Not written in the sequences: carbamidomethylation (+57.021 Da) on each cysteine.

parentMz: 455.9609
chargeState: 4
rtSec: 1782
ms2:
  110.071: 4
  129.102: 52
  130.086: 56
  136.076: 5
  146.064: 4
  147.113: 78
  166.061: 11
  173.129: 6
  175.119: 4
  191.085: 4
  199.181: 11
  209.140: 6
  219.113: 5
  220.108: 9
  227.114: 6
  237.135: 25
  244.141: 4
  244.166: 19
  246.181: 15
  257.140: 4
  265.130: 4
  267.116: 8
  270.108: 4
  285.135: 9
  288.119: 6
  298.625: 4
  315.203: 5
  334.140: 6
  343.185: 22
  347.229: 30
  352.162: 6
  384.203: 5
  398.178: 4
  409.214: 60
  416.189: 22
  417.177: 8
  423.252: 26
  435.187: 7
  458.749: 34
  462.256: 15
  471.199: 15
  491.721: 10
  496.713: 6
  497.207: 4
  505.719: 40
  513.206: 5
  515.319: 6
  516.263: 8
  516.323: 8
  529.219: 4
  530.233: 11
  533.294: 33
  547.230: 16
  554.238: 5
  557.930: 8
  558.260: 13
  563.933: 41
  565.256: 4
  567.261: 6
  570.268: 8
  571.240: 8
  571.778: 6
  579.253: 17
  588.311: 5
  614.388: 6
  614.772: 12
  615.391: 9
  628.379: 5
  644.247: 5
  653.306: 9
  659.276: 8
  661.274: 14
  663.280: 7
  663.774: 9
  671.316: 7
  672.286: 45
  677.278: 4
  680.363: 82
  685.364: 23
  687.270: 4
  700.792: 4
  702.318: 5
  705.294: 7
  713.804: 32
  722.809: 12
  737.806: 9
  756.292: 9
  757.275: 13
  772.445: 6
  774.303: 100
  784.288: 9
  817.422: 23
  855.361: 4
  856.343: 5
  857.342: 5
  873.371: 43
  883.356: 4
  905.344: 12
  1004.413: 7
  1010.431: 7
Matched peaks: y(1) = 147.113, y(2) = 246.181, y(3) = 347.229, y(4) = 462.256, y(5) = 533.294, y(6) = 680.363, y(7) = 817.422, y(7)^2 = 409.214, y(8)^2 = 458.749, y(9)^2 = 516.263, y(15)^3 = 563.933, b(5) = 547.230, b(6) = 661.274, b(8) = 905.344, b(9) = 1004.413, b(10)^2 = 571.240, b(13)^2 = 737.806, y(1)-H2O = 129.102, y(1)-NH3 = 130.086, y(10)-H2O^2 = 571.778, b(5)-H2O = 529.219, b(6)-NH3 = 644.247, a(2) = 191.085, ADT-H2O internal = 270.108, ADT internal = 288.119, FAD internal = 334.140, DVH internal = 352.162, VHF internal = 384.203, SRGD internal = 416.189, FADT internal = 435.187, HFAD internal = 471.199, imm H = 110.071
Top hit: MSRGDNEDVHFADTVK
ID confidence: firm
Modified residues: none
Chemical formula: C75H117N23O28S
Calculated monoisotopic mass: 1819.8159 Da
Intensity explained: 47%
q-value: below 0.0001
Protein: Fumarate reductase flavoprotein subunit (frdA, A0AA86AJI6)
Protein's organism: Sulfurospirillum multivorans
Measured neutral mass: 1819.814 Da
Order not shown by the fragments: S2-D5

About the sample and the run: Species listed for the study: Sulfurospirillum multivorans and Sulfurospirillum cavolei NBRC 109482. Cells lysed by bead mill; crude extract run briefly into SDS gel, band excised, reduced, alkylated, trypsin digested, ZipTip desalted; nano-LC C18 90 min gradient, Orbitrap Fusion DDA with HCD. Recorded for this sample: material: cells; extract: crude extract, short SDS gel cleanup. Proteolysis: trypsin. Mass spectrometer: Orbitrap Fusion. Fragmentation method: HCD.